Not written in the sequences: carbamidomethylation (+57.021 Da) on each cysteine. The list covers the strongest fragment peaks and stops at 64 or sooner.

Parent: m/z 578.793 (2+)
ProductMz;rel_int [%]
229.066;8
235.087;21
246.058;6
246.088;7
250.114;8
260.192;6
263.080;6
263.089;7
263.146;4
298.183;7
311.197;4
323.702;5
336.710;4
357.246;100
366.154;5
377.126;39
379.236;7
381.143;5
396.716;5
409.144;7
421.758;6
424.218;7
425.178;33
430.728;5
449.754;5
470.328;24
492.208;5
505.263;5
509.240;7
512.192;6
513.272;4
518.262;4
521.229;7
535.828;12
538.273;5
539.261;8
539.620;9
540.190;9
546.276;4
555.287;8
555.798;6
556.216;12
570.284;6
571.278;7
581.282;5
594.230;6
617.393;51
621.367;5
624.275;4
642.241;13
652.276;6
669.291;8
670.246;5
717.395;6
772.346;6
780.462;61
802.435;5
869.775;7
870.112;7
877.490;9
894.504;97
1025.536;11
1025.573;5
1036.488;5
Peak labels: y2+ (260.19); y3+ (357.25); y4+ (470.33); y5+ (617.39); y6+ (780.46); y7+ (894.50); y8+ (1025.54); y8++ (513.27); b2+ (263.09); b3+ (377.13); b4+ (540.19); a2+ (235.09); a4+ (512.19); precursor-NH3++ (570.28); int. MN (246.09); int. YFL (424.22); int. NYF (425.18); int. MNYF (556.22)
Rank 1: MMNYFLPLK (prob. 0.99)
Molecular formula: C55H85N11O12S2
Monoisotopic mass: 1155.5821 Da
Backbone bonds with an ion: 7 of 8
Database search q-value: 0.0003
Peptide ends: one end was not made by the enzyme

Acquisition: The proteins underwent trypsin digestion.